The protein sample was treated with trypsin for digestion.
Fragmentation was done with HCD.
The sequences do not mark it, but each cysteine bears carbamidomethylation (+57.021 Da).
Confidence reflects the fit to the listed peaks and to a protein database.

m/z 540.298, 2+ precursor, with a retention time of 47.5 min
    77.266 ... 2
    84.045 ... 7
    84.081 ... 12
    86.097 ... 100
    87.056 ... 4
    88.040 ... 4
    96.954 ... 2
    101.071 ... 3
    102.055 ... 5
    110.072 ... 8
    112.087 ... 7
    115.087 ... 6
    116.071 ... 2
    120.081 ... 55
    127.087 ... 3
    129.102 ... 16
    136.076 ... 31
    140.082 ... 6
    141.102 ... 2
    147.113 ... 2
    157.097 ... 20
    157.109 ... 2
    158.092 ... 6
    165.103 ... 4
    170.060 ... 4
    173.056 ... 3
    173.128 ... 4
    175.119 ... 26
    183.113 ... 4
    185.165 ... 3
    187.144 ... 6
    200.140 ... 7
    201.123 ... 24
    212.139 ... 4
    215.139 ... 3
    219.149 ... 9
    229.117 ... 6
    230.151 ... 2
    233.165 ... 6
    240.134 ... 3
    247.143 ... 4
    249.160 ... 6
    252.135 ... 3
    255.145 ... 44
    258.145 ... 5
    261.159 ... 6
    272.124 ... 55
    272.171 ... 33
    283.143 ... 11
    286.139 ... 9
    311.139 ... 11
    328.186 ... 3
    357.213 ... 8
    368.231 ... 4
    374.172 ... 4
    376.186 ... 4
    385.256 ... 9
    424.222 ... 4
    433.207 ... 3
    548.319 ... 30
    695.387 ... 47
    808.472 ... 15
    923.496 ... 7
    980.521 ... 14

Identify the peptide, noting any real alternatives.
VGDIFYIPR
Confidence: near certain, 99%
Next best: none

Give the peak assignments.
86.097 -> immonium L/I; 88.040 -> immonium D; 112.087 -> immonium R-NH3; 120.081 -> immonium F; 129.102 -> a2; 136.076 -> immonium Y; 157.097 -> b2; 157.109 -> y1-H2O; 158.092 -> y1-NH3; 173.056 -> internal GD; 175.119 -> y1; 201.123 -> internal DI-CO; 229.117 -> internal DI; 233.165 -> internal IF-CO; 255.145 -> y2-NH3; 261.159 -> internal IF; 272.124 -> b3; 272.171 -> y2; 283.143 -> internal FY-CO; 286.139 -> internal GDI; 311.139 -> internal FY; 368.231 -> y3-NH3; 376.186 -> internal DIF; 385.256 -> y3; 424.222 -> internal IFY; 433.207 -> internal GDIF; 548.319 -> y4; 695.387 -> y5; 808.472 -> y6; 923.496 -> y7; 980.521 -> y8

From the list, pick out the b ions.
b2 and b3.

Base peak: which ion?
At m/z 86.097 the ion is immonium L/I, which denotes the immonium ion of leucine or isoleucine.

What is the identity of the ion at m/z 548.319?
The annotation at m/z 548.319 is y4, which stands for the last 4 residues (YIPR), charge 1+.

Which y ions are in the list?
y1, y2, y3, y4, y5, y6, y7 and y8.